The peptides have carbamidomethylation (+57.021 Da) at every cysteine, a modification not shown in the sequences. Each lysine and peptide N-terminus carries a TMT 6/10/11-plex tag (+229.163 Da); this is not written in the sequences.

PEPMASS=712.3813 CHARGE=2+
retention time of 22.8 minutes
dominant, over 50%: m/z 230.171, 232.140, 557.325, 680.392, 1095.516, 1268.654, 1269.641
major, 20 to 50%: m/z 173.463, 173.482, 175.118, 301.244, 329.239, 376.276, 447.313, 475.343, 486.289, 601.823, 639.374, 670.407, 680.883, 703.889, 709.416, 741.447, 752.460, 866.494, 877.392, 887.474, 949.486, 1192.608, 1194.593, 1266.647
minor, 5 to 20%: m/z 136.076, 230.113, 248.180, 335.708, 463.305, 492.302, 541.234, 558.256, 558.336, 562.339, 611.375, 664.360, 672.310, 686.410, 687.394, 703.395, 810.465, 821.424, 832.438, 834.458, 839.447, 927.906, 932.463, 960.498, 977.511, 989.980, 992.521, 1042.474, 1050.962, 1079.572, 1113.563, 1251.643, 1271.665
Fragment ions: y_1 (175.12), y_2 (232.14), y_5 (558.26), y_6 (672.31), y_8 (932.46), y_9 (1095.52), b_1 (329.24), b_2 (492.30), b_3 (639.37), b_4 (752.46), b_5 (866.49), b_8 (1192.61), y_5-NH3 (541.23), a_1 (301.24), a_3 (611.38), Imm-Y (136.08), intact tag (230.17)
Possible sequences:
1) VYFINPNDGR	99%
Chemical formula: C62[13C]4H99N16[15N]O18
Bond coverage: 7 of 9
Organism: Chlamydomonas reinhardtii
Precursor neutral mass: 1422.748 Da

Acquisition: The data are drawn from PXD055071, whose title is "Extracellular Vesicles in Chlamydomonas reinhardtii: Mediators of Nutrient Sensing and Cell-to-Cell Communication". The sample was sourced from Chlamydomonas reinhardtii. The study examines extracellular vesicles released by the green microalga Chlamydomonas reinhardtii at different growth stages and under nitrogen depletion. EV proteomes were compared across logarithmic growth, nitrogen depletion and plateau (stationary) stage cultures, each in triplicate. Conditions of this sample: material: extracellular vesicles from culture medium. Protease used: trypsin. Instrument: Orbitrap Fusion (fragmentation by HCD).